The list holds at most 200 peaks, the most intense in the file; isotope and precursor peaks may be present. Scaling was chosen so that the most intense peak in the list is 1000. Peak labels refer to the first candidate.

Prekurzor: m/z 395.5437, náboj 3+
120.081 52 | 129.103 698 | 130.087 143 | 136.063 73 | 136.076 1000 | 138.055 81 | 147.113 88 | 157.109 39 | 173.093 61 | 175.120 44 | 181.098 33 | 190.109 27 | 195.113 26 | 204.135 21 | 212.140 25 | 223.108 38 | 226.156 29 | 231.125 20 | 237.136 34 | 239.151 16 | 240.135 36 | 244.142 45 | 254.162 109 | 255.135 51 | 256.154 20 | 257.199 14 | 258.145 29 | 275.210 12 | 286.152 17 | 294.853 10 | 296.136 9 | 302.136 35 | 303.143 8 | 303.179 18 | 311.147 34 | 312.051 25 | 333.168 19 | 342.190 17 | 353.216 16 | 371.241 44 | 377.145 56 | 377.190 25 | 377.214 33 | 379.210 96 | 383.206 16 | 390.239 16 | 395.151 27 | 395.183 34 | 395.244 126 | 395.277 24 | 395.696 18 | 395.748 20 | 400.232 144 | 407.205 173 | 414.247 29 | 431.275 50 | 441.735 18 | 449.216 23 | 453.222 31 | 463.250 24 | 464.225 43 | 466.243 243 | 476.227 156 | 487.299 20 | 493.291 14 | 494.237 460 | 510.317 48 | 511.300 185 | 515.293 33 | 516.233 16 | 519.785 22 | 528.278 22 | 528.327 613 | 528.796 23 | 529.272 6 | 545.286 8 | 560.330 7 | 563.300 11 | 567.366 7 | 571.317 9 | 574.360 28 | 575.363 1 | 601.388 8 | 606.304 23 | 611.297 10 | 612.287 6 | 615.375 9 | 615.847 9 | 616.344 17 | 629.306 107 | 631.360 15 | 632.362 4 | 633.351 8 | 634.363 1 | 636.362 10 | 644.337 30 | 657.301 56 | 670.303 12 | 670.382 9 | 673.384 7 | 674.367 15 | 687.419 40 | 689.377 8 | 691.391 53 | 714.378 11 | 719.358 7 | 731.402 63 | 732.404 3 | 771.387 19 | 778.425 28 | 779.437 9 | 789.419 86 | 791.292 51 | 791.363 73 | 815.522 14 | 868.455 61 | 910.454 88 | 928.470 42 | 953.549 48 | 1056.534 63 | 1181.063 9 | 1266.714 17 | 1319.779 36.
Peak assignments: y1 = 147.113; y3 = 431.275; y4 = 528.327; y5 = 691.391; y6 = 778.425; b2 = 244.142; b3 = 407.205; b4 = 494.237; b5 = 657.301; b7 = 910.454; y1-18 = 129.103; y1-17 = 130.087; y2-17 = 258.145; y3-17 = 414.247; y4-18 = 510.317; y4-17 = 511.300; y4-17^2 = 256.154; y5-17 = 674.367; b4-18 = 476.227; a3 = 379.210; a4 = 466.243; a5 = 629.306; int. PR = 254.162; int. YPRQ = 545.286; imm Y = 136.076
Interpretation: RSYSYPRQK, probability 99%
Monoisotopic mass: 1183.6098 Da
Precursor mass error: -0.5 ppm
Intensity explained: 63%
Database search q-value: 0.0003
From protein: GRB2-associated and regulator of MAPK protein 1 (GAREM1, Q9H706)
Protein positions: 648-656
Stretches of unproven order: R1-S2

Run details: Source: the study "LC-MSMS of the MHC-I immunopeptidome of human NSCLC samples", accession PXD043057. The sample is from Homo sapiens. Frozen tumor tissue homogenized in CHAPS lysis buffer; MHC I complexes immunoprecipitated with W6/32 antibody beads, acid-eluted, peptides desalted on C18 stage tips; label-free nanoLC-MS/MS (C18, positive mode) on Q Exactive HF or Orbitrap Exploris 480. Sample conditions: material: lung tumor tissue; clinical group: non-small cell lung carcinoma; extract: MHC class I immunoprecipitation (W6/32), eluted peptides. The experiment did not involve protease digestion of the sample.